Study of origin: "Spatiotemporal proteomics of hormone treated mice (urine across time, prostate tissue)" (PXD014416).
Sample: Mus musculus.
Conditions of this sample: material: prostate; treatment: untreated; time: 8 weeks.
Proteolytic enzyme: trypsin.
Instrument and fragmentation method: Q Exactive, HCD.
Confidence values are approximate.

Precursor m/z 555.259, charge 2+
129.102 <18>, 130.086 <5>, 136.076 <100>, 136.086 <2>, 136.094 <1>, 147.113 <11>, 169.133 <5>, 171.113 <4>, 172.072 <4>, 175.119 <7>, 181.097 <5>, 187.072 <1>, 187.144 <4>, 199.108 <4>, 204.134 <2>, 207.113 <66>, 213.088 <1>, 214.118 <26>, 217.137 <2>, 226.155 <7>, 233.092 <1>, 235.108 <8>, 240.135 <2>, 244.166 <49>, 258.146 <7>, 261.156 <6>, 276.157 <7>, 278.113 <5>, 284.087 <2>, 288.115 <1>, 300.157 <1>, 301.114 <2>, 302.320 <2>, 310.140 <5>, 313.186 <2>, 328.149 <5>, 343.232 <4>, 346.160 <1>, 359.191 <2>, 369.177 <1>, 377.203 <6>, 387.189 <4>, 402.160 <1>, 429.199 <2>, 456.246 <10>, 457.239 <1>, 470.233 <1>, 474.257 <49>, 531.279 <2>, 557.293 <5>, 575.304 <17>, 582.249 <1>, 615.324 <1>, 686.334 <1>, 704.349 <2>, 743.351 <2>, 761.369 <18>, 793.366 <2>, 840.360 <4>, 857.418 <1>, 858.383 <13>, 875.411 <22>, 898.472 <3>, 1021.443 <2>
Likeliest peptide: AYNGETPTEK
Confidence in the match: 0.99
PTMs: none
Intensity explained: 73%
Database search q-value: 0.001
Source protein: Peroxiredoxin-6 (Prdx6, O08709)
Residues: 88-97
Species: Mus musculus
Interpreted peaks: y1-H2O (129.102), y1-NH3 (130.086), imm Y (136.076), y1 (147.113), internal TP-CO (171.113), internal NG (172.072), internal TP-H2O (181.097), internal GE (187.072), internal TP (199.108), a2 (207.113), b2 (235.108), y2-H2O (258.146), y2 (276.157), internal YN (278.113), internal TPT (300.157), internal NGE (301.114), internal ETP-H2O (310.140), internal ETP (328.149), y3-H2O (359.191), y3 (377.203), internal NGET (402.160), internal ETPT (429.199), y4-H2O (456.246), y4 (474.257), y5-H2O (557.293), y5 (575.304), y6-H2O (686.334), y6 (704.349), y7-H2O (743.351), y7 (761.369), y8-NH3 (858.383), y8 (875.411), y9-NH3 (1021.443)